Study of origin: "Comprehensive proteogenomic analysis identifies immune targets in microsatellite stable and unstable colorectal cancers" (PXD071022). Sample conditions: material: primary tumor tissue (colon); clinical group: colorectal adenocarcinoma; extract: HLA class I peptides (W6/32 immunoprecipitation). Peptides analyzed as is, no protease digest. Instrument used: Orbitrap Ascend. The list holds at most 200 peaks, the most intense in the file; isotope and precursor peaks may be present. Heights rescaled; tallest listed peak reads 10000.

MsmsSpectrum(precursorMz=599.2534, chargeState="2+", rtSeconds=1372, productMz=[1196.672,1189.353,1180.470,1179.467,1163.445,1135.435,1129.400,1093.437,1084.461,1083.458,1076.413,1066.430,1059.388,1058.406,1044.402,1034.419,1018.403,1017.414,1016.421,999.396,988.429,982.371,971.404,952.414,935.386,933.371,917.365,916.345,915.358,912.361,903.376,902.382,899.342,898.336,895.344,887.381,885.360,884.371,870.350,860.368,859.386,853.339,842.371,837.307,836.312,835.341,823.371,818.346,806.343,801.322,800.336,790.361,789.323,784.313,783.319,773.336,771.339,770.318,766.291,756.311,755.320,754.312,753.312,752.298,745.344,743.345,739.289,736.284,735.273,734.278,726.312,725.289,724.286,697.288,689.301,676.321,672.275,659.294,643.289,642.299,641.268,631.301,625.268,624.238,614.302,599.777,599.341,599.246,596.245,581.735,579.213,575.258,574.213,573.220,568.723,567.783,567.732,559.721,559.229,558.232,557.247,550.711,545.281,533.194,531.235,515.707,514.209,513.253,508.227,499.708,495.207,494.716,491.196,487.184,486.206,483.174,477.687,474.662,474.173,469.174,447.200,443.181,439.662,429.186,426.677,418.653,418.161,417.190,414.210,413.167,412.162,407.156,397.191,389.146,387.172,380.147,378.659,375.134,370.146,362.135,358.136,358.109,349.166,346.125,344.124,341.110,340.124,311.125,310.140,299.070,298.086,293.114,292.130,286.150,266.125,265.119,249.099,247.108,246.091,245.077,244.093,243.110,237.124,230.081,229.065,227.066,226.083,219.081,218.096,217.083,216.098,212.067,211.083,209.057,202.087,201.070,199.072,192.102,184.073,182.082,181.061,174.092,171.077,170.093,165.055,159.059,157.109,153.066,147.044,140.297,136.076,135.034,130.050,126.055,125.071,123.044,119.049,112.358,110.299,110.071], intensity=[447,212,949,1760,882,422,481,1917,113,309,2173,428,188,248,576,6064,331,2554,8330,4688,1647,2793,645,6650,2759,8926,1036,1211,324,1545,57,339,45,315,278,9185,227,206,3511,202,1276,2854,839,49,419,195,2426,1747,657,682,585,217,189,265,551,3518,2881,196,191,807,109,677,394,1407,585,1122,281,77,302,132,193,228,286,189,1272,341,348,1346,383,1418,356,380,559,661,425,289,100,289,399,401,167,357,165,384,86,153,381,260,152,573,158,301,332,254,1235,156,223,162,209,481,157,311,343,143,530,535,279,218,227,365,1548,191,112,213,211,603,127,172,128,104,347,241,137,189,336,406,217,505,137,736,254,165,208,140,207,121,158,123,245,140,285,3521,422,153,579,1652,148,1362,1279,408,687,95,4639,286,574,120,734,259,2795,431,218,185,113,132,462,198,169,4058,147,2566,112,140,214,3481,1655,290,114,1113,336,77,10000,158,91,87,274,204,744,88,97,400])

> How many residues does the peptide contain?
9 residues in total.

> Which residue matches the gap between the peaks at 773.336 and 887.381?
Spacing 114.045 -> asparagine (N), residue mass 114.043.

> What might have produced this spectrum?
NMERQNNEY (confident, 99%)

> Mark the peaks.
136.076: Y immonium
887.381: b7
1016.421: b8
952.414: y7
999.396: b8-17
293.114: y2-18
773.336: b6
870.350: b7-17
218.096: a2
935.386: y7-17
182.082: y1
823.371: y6
988.429: a8
659.294: b5
246.091: b2
859.386: a7
531.235: b4
756.311: b6-17
226.083: internal NE-18
244.093: internal NE
806.343: y6-17
745.344: a6
229.065: b2-17
375.134: b3
499.708: b8-18^2+
1066.430: y8-17
631.301: a5
387.172: b6^2+
1083.458: y8
358.136: internal NNE
407.156: y3-18
514.209: b4-17
216.098: internal NE-28
378.659: b6-17^2+
417.190: internal MER
358.109: b3-17
513.253: internal RQNN
340.124: internal NNE-18
286.150: internal ER
414.210: internal ERQ
311.125: y2
1084.461: y8 13C
243.110: internal QN
Likely co-fragmented peptide: YTDENQHQY [z=2] - b2 265.119, y2 310.140, b3 380.147, y3 447.200, y4 575.258, y5 689.301, y6 818.346, y7 933.371, y8 1034.419